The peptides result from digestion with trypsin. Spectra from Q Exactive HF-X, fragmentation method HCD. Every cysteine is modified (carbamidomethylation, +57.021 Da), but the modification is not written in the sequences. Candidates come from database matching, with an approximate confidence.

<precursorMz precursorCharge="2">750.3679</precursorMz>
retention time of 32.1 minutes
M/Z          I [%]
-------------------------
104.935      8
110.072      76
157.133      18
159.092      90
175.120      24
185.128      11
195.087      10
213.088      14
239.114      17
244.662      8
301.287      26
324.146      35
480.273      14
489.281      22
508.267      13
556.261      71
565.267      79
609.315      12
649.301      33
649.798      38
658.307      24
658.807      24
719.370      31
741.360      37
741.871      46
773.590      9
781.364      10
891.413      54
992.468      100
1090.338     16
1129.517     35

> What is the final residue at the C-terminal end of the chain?
R (arginine).

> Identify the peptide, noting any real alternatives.
ALWHTGDTESQVR
Probability: 0.99

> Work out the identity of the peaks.
y1 = 175.12 | y4 = 489.28 | y6 = 719.37 | y8 = 891.41 | y9 = 992.47 | y10 = 1129.52 | y10 2+ = 565.27 | y11 2+ = 658.31 | b2 = 185.13 | b4 = 508.27 | b5 = 609.32 | b7 = 781.36 | y10-H2O 2+ = 556.26 | y11-H2O 2+ = 649.30 | y11-NH3 2+ = 649.80 | a2 = 157.13 | a4 = 480.27 | parent-H2O 2+ = 741.36 | int(HT) = 239.11 | int(WH) = 324.15 | H immonium = 110.07 | W immonium = 159.09 | y11 2+ isotope = 658.81

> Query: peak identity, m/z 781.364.
The m/z 781.364 peak is b7, meaning the first 7 residues (ALWHTGD), charge 1+.